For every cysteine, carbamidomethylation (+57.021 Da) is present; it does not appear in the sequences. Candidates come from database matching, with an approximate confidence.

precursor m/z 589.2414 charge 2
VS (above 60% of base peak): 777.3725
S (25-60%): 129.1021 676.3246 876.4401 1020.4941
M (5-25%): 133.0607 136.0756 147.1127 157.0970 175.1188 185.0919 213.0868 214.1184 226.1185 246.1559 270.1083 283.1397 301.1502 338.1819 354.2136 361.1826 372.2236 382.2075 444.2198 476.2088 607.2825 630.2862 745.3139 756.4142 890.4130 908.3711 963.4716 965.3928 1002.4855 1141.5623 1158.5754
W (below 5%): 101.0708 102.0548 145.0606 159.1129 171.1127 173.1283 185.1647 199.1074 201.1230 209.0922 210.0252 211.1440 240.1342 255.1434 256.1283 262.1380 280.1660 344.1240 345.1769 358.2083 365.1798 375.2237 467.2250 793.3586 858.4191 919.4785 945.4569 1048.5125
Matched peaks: 175.12 = y1 | 338.18 = y2 | 467.23 = y3 | 630.29 = y4 | 745.31 = y5 | 908.37 = y6 | 965.39 = y7 | 213.09 = b2 | 270.11 = b3 | 185.09 = a2 | 102.05 = imm. E | 136.08 = imm. Y
Peptide call: [Delta:H(2)C(2)]-EGGYDYEYR
Certainty: moderate
Observed mass: 1176.468 Da

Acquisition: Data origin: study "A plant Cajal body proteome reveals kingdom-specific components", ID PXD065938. Taxon: Nicotiana benthamiana. Experimental condition: material: leaf nuclear fractions and isolated Cajal bodies; extract: fluorescence-activated sorted nuclei and particles, crosslink reversed; method: label-free, Orbitrap Exploris 480, top20 HCD; pooled peak list. Proteolysis: trypsin. Peaks come from MaxQuant's processed lists, in which most multiply charged fragments are given as 1+.